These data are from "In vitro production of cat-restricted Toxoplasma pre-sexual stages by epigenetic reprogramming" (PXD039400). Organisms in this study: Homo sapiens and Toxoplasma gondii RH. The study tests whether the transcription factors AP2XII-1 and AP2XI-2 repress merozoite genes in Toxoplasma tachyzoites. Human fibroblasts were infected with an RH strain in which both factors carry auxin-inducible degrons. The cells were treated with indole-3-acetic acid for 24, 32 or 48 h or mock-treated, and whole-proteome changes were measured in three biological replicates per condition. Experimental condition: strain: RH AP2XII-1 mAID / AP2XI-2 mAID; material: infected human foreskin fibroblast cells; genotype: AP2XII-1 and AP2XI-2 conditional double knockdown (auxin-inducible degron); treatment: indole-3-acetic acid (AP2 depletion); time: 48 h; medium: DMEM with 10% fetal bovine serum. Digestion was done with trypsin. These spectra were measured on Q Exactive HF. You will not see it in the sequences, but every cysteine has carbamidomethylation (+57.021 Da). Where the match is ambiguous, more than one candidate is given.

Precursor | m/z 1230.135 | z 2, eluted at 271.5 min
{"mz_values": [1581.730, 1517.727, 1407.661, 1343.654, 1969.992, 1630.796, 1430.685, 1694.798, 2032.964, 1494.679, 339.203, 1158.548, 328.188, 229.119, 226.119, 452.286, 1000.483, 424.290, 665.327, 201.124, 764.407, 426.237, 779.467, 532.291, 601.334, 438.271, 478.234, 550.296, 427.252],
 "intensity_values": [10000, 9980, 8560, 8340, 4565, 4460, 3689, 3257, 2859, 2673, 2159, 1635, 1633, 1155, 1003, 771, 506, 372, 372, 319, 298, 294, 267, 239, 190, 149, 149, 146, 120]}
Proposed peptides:
1) DLVVPQLISSPAW(+31.99)QEVTEM(+15.99)LR [very weak, 35%]
Measured neutral mass: 2458.255 Da
Fragment annotation: 665.327 [y5], 764.407 [y6], 1407.661 [y11], 1494.679 [y12], 1581.730 [y13], 1694.798 [y14], 2032.964 [y17], 229.119 [b2], 328.188 [b3], 427.252 [b4], 601.334 [y5-CH4SO], 1343.654 [y11-CH4SO], 1430.685 [y12-CH4SO], 1517.727 [y13-CH4SO], 201.124 [a2], 226.119 [PQ internal], 339.203 [PQL internal], 438.271 [VPQL internal], 452.286 [PQLI internal]